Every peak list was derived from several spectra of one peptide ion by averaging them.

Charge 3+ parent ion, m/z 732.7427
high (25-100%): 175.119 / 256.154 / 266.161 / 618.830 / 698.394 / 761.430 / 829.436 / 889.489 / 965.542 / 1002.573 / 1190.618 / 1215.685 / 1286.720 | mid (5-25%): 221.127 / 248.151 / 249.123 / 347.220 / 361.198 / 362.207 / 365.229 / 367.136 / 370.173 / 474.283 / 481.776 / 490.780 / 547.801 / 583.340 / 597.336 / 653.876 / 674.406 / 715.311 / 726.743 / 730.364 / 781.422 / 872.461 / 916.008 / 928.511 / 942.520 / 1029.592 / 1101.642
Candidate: HKVTSIDKAN(+0.98)VLQSSILWR 0.99
Mods: deamidation on N10 | Formula: C98H162N28O29 | Monoisotopic mass: 2195.2063 Da | Intensity explained: 45% | Backbone bonds with an ion: 11 of 18 | Source protein: 3-isopropylmalate dehydrogenase (leuB, P30125) | Position in protein: 188-206 | Organism: Escherichia coli
Peak annotations: 175.119 = y1, 248.151 = b2-H2O, 266.161 = b2, 347.220 = b3-H2O, 361.198 = y2, 365.229 = b3, 474.283 = y3, 481.776 = b9-H2O²⁺, 490.780 = b9²⁺, 726.743 = parent-H2O³⁺, 761.430 = y6, 781.422 = b7, 872.461 = y7-NH3, 889.489 = y7, 1002.573 = y8, 1101.642 = y9

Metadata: Sampled organism(s): Escherichia coli. The spectra were recorded with HCD fragmentation.